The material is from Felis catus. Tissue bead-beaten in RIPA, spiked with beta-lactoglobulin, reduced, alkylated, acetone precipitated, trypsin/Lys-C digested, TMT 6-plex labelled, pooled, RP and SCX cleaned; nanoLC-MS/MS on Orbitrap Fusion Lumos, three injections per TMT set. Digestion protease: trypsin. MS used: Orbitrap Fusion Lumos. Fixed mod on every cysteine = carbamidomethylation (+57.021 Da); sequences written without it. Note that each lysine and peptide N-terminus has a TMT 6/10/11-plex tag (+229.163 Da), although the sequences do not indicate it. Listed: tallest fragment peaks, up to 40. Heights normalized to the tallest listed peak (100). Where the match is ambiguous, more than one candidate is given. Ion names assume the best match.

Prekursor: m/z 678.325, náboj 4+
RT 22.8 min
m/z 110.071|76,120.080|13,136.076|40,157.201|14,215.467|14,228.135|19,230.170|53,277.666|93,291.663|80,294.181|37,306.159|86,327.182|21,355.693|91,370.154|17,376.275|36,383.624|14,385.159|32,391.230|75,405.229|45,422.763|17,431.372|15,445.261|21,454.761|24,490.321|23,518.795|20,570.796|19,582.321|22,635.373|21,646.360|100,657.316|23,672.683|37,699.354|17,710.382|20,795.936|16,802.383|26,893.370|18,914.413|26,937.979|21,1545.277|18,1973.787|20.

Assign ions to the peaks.
H immonium	110.071
Y immonium	136.076
int. VQ	228.135
whole tag	230.170
b3^2	291.663
y2	306.159
b4^2	327.182
b5^2	355.693
b6^2	405.229
b2	445.261
b7^2	454.761
b8^2	518.795
b3	582.321
y5	657.316
b5	710.382
b19^3	802.383
y14-17^2	893.370
y7	914.413

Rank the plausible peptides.
QSHAGVVQYSHNQMQEHVDMR 0.99